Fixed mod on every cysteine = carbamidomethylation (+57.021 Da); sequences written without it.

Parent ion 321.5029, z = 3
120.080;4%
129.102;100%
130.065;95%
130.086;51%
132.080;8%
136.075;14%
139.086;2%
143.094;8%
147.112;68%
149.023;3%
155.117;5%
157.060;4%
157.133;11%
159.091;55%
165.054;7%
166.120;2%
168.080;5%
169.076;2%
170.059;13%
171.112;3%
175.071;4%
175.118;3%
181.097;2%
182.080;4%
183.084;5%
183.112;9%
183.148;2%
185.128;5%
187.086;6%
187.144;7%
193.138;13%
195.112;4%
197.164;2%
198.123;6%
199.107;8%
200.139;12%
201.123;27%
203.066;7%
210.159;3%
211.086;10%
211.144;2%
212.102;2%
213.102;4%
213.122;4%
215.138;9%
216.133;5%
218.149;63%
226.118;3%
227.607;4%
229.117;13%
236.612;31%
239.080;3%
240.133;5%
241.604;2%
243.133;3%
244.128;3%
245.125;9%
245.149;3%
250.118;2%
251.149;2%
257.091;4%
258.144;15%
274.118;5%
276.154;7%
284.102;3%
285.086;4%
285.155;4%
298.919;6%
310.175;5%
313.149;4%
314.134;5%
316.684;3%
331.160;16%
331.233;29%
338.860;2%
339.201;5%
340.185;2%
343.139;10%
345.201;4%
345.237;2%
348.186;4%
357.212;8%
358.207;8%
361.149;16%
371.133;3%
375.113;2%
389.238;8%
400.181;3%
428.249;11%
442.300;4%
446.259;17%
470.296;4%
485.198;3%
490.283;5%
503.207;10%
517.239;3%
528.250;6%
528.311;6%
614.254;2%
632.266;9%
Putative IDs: {"KSDWDLAK": "very strong, 99%"}
Modified residues: none | Elemental formula: C43H67N11O14 | Theoretical neutral mass: 961.4869 Da | Mass error: -0.0 ppm | Intensity explained: 48% | Bond coverage: 6 of 7 | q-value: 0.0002 | Protein match: Endoplasmic reticulum mannosyl-oligosaccharide 1,2-alpha-mannosidase (MNS1, P32906) | Taxon: Saccharomyces cerevisiae
Marked peaks: 147.112 is y1 | 218.149 is y2 | 331.233 is y3 | 166.120 is y3++ | 446.259 is y4 | 216.133 is b2 | 331.160 is b3 | 517.239 is b4 | 632.266 is b5 | 129.102 is y1-H2O | 130.086 is y1-NH3 | 200.139 is y2-H2O | 201.123 is y2-NH3 | 428.249 is y4-H2O | 198.123 is b2-H2O | 199.107 is b2-NH3 | 313.149 is b3-H2O | 314.134 is b3-NH3 | 250.118 is b4-H2O++ | 614.254 is b5-H2O | 400.181 is b7-NH3++ | 159.091 is imm. W

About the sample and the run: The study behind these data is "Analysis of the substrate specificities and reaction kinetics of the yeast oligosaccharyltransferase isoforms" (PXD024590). Material from Saccharomyces cerevisiae was analysed. The study compares the two isoforms of the yeast oligosaccharyltransferase complex, containing either Ost3p or Ost6p, purified from engineered strains that express only one isoform. Mass spectrometry of the purified complexes measured glycosylation site occupancy (after EndoH treatment) and site-specific glycan profiles on the complex glycoproteins Stt3p, Wbp1p and Ost1p. Kinetic assays with synthetic peptides and lipid-linked oligosaccharides were done separately by UPLC. The peptides come from proteins digested with trypsin. Instrument: Q Exactive, HCD.